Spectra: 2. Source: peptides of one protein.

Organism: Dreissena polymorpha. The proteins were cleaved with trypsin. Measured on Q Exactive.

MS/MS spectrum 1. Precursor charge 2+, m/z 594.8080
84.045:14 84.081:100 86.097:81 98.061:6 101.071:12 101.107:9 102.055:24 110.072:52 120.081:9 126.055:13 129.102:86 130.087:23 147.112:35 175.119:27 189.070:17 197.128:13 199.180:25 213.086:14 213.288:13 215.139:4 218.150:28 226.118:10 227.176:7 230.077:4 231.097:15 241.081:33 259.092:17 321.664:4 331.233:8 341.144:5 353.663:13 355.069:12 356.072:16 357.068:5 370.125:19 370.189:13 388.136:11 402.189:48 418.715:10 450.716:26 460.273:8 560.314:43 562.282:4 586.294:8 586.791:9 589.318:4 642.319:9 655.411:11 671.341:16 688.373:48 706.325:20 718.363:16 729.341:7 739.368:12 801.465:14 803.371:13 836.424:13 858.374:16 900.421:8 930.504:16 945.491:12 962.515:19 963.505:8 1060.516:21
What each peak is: 147.112: y1; 218.150: y2; 331.233: y3; 460.273: y4; 589.318: y5; 718.363: y6; 945.491: y8; 1060.516: y9; 729.341: b6; 858.374: b7; 129.102: y1-H2O; 130.087: y1-NH3; 226.118: b2-H2O; 341.144: b3-NH3; 101.107: a1; 586.294: precursor-NH3++; 370.125: EEE-H2O internal; 388.136: EEE internal; 84.045: immonium E-H2O; 84.081: immonium K-NH3; 86.097: immonium L/I; 102.055: immonium E; 586.791: precursor-NH3++ iso1
Leading candidate: KDNIEEELAK (confident)

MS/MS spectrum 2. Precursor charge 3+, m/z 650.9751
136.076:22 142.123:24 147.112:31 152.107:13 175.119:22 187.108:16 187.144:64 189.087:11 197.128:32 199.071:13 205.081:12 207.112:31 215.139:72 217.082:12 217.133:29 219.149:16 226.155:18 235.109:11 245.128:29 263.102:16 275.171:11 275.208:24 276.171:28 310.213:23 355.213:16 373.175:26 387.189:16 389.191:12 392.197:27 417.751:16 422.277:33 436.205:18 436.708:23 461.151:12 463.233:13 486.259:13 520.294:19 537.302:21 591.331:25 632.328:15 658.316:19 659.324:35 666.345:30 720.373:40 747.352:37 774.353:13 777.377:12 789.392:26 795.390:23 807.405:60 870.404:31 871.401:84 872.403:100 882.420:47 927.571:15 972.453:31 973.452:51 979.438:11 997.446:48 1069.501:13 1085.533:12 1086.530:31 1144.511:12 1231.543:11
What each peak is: 147.112: y1; 275.208: y2; 422.277: y3; 537.302: y4; 666.345: y5; 795.390: y6; 882.420: y7; 997.446: y8; 1144.511: y9; 1231.543: y10; 226.155: b2; 520.294: b4; 591.331: b5; 720.373: b6; 807.405: b7; 1069.501: b9; 777.377: y6-H2O; 389.191: y6-H2O++; 979.438: y8-H2O; 355.213: b3-H2O; 789.392: b7-H2O; 392.197: PFF internal; 461.151: DSEE internal; 463.233: PFFA internal
Leading candidate: KPFFAESFDSEEDFKK (confident)

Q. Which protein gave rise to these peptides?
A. Calnexin (DPMN_073449, A0A9D4HD71).

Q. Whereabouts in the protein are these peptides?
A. KPFFAESFDSEEDFKK (60-75), KDNIEEELAK (84-93).

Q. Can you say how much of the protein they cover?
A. They cover 4% of the protein, 26 of its 604 residues.